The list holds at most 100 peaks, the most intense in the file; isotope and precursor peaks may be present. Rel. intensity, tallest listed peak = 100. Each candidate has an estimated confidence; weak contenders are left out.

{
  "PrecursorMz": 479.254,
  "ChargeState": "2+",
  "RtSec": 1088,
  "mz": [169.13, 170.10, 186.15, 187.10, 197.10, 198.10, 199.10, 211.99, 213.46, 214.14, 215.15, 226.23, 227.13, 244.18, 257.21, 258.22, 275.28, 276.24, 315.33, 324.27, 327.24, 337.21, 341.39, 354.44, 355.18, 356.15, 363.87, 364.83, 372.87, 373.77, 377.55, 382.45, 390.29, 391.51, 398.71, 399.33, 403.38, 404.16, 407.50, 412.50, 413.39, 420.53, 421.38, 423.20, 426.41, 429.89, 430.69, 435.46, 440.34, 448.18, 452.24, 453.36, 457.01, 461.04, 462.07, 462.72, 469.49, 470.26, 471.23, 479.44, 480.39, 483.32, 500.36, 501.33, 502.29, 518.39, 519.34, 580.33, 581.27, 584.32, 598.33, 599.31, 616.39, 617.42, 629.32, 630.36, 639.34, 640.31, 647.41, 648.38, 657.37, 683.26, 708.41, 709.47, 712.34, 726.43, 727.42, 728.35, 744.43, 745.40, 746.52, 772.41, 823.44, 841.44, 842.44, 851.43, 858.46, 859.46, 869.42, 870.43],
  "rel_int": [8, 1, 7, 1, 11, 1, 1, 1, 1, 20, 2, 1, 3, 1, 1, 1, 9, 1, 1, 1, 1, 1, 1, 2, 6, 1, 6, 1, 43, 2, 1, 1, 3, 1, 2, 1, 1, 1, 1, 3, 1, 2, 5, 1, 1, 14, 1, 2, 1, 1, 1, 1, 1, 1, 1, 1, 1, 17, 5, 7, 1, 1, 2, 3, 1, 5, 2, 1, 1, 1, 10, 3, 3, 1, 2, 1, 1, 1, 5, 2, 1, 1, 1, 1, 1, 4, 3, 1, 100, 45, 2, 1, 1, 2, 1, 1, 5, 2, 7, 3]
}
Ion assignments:
275.28 y2
390.29 y3
518.39 y4
647.41 y5
744.43 y6
372.87 y6++
858.46 y7
429.89 y7++
214.14 b2
501.33 y4-NH3
726.43 y6-H2O
197.10 b2-NH3
186.15 a2
470.26 p-H2O++
502.29 y4-NH3 M+1
519.34 y4 M+1
648.38 y5 M+1
745.40 y6 M+1
859.46 y7 M+1
Possible sequences:
- VNPEQDKK: confident
Elemental formula: C40H68N12O15 | Calculated mass: 956.4927 Da | Backbone bonds with an ion: 6 of 7 | Order not shown by the fragments: none

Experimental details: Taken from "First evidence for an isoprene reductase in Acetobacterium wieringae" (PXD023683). Sample details: organism: enrichment culture (Acetobacterium wieringae and Comamonas sp.); material: cells; medium: H2/bicarbonate minimal medium; treatment: isoprene; time: 10 days. The peptides come from proteins digested with trypsin. The peptide ions were fragmented by HCD; the mass spectrometer was Orbitrap Fusion Lumos. Fragment masses are of low resolution, good to about 0.5 m/z.